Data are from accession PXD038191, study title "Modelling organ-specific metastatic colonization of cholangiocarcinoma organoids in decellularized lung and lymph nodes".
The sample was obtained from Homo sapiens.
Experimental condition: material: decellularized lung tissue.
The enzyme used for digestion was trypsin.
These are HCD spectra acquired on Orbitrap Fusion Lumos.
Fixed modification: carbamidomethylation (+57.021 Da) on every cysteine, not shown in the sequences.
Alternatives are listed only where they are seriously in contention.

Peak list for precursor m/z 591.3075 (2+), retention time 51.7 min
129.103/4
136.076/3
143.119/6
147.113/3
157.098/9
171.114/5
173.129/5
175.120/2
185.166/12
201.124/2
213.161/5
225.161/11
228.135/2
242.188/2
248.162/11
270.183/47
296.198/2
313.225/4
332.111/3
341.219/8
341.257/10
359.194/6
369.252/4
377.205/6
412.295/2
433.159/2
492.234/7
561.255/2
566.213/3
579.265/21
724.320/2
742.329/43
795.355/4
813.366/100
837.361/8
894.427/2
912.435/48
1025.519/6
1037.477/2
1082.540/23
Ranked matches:
1) VGLVAYSN[+0.9840]ETK 99%
Calculated monoisotopic mass: 1180.5976 Da; Matched intensity: 90%; Source protein: Collagen alpha-6(VI) chain (COL6A6, A6NMZ7); Residues: 268-278; Observed mass: 1180.600 Da; Residues the ladder does not order: none
Marked peaks:
129.103/4 "a2"
136.076/3 "imm. Y"
143.119/6 "internal GL-CO"
147.113/3 "y1"
157.098/9 "b2"
171.114/5 "internal GL"
173.129/5 "n/a"
175.120/2 "n/a"
185.166/12 "internal LV-CO"
201.124/2 "n/a"
213.161/5 "internal LV"
225.161/11 "n/a"
228.135/2 "n/a"
242.188/2 "a3"
248.162/11 "y2"
270.183/47 "b3"
296.198/2 "n/a"
313.225/4 "n/a"
332.111/3 "internal SN[+0.9840]E"
341.219/8 "internal GLVA"
341.257/10 "a4"
359.194/6 "y3-H2O"
369.252/4 "b4"
377.205/6 "y3"
412.295/2 "n/a"
433.159/2 "internal SN[+0.9840]ET"
492.234/7 "y4"
561.255/2 "y5-H2O"
566.213/3 "n/a"
579.265/21 "y5"
724.320/2 "y6-H2O"
742.329/43 "y6"
795.355/4 "y7-H2O"
813.366/100 "y7"
837.361/8 "n/a"
894.427/2 "y8-H2O"
912.435/48 "y8"
1025.519/6 "y9"
1037.477/2 "n/a"
1082.540/23 "y10"